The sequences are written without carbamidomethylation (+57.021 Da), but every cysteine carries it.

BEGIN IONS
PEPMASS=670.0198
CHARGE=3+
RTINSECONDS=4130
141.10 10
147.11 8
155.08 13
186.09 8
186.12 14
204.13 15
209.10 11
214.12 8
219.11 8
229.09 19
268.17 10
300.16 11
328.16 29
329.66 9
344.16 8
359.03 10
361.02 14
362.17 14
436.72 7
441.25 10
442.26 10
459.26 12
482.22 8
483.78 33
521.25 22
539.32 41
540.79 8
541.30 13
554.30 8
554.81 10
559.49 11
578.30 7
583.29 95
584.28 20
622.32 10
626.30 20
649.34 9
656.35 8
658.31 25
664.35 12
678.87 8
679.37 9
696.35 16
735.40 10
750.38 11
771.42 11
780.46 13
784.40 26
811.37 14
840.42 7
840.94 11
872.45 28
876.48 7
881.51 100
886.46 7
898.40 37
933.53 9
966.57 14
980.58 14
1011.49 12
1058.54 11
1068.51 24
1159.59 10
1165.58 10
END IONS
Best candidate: (carb)-ANVIHATVTSVTLHSTEGK - 0.99
Modified residues: carbamylation on the N-terminus
Formula: C85H142N26O30
Source protein: Prenylcysteine oxidase 1-like (PCYOX1L, Q8NBM8)
Species: Homo sapiens
Order taken from the database: A1-N2, S10-V11, T12-L13, S15-E17
Matched peaks: y1 (147.11); y2-H2O (186.12); y2 (204.13); y4-NH3 2+ (209.10); b2 (229.09); a3 (300.16); b3 (328.16); y6 2+ (329.66); y8 2+ (436.72); b4 (441.25); y5 (521.25); b5 (578.30); b6 (649.34); y6 (658.31); b14-H2O 2+ (735.40); b7 (750.38); y15 2+ (784.40); y16 2+ (840.94); y8 (872.45); y10 (1058.54); y11 (1159.59)

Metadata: Sample organism: Homo sapiens. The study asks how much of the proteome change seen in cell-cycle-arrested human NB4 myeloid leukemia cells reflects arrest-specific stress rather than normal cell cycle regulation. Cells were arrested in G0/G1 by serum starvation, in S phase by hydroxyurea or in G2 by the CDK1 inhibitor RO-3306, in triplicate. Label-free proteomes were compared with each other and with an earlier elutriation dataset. Sample details: strain: NB4; material: cells; medium: RPMI-1640; method: label-free nanoLC-MS/MS, Q Exactive, Top10 HCD. The sample was digested using trypsin. The spectra were recorded with HCD fragmentation.